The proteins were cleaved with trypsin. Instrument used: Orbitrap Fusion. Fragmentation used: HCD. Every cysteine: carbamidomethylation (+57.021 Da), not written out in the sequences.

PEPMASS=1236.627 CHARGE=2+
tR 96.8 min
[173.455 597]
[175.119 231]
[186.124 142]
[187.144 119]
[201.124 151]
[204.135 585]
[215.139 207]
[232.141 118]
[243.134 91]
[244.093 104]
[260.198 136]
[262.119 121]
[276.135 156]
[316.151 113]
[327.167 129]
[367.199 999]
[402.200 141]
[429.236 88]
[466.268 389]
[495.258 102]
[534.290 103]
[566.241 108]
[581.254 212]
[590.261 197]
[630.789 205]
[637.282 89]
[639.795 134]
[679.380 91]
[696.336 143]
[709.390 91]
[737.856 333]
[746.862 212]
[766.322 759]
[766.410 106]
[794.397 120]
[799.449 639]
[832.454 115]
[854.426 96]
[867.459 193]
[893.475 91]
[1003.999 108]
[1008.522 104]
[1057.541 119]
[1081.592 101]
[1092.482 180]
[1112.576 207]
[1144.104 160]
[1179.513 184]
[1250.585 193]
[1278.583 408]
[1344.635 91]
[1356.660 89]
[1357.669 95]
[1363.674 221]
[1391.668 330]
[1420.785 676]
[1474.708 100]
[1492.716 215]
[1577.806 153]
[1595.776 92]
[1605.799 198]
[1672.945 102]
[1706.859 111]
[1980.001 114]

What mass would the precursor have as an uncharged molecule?
2471.239 Da [(m/z − 1.00728) × 2].

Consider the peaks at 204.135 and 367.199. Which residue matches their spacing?
Observed 163.064, residue mass 163.063, matched to tyrosine (Y).

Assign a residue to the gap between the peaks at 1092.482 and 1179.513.
The residue mass of serine (S) is 87.032, which matches the gap of 87.031.

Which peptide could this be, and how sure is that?
1. MYRDAEPTQSVLTITSNVVYGK | almost certain

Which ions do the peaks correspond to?
186.124 -> y2-H2O, 187.144 -> int. LT-CO, 204.135 -> y2, 215.139 -> int. LT, 327.167 -> int. PTQ, 367.199 -> y3, 402.200 -> int. TSNV, 466.268 -> y4, 566.241 -> b4, 630.789 -> b11-H2O++, 637.282 -> b5, 639.795 -> b11++, 679.380 -> y6, 696.336 -> b12++, 737.856 -> b13-H2O++, 746.862 -> b13++, 766.322 -> b6, 766.410 -> y7, 794.397 -> b14-H2O++, 867.459 -> y8, 1003.999 -> b18++, 1081.592 -> y10, 1092.482 -> b9, 1179.513 -> b10, 1250.585 -> a11, 1278.583 -> b11, 1363.674 -> a12, 1391.668 -> b12, 1474.708 -> b13-H2O, 1492.716 -> b13, 1577.806 -> a14, 1605.799 -> b14, 1706.859 -> b15

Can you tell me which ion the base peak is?
m/z 367.199 is due to y3, that is, the last 3 residues (YGK), charge 1+.

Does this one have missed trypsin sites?
1 in total, after R3.